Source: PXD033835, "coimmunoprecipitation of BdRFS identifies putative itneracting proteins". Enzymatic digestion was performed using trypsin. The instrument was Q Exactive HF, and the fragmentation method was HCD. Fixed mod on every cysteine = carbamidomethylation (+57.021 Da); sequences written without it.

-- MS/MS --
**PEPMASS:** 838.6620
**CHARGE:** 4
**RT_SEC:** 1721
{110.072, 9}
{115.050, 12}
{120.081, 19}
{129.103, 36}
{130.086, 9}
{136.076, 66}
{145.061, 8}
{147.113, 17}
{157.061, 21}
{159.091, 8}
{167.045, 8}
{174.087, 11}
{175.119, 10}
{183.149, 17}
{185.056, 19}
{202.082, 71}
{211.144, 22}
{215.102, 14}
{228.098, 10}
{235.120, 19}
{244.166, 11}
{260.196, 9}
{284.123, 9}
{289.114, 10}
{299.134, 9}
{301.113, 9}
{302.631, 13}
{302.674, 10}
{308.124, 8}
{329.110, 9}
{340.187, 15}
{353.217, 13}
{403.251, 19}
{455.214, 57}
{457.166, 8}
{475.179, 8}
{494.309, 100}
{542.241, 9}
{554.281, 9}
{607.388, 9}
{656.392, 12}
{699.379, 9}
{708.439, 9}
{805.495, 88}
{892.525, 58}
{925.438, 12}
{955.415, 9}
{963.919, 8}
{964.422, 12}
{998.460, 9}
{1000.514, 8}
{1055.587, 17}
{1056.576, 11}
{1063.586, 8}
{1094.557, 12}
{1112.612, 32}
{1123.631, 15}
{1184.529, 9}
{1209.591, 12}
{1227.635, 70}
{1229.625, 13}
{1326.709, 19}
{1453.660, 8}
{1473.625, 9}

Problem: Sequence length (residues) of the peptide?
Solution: The peptide is 31 residues long.

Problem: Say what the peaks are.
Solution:
  147.113 y1 +K
  260.196 y2 +L
  494.309 y4 +PH
  607.388 y5 +L
  708.439 y6 +T
  805.495 y7 +P
  403.251 y7^2
  892.525 y8 +S
  1055.587 y9 +Y
  1112.612 y10 +G
  1227.635 y11 +D
  1326.709 y12 +V
  202.082 b2 +SN
  289.114 b3 +S
  475.179 b5 +GE
  963.919 b18^2
  129.103 y1-18
  130.086 y1-17
  185.056 b2-17
  329.110 b4-17
  457.166 b5-18
  955.415 b18-17^2
  174.087 a2
  115.050 internal GG
  145.061 internal SG
  183.149 internal PI-28
  211.144 internal PI
  215.102 internal DV
  235.120 internal PH
  301.113 internal GEGG
  308.124 internal GYS
  340.187 internal PLE
  455.214 internal EDPI
  554.281 internal PLEDV
  110.072 imm H
  136.076 imm Y
  159.091 imm W
  964.422 b18^2 M+1

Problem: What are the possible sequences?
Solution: SNSGEGGEDPIRWSPLEDVVDGYSPTLPHLK [0.99]

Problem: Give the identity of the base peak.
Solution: m/z 494.309: y4, the last 4 residues (PHLK), charge 1+.

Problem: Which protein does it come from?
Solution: glutamate synthase (ferredoxin) (LOC100827937, I1GRK9), residues 984 to 1014.

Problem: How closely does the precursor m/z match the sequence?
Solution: The mass error is +4.0 ppm, as the calculated m/z is 838.6587.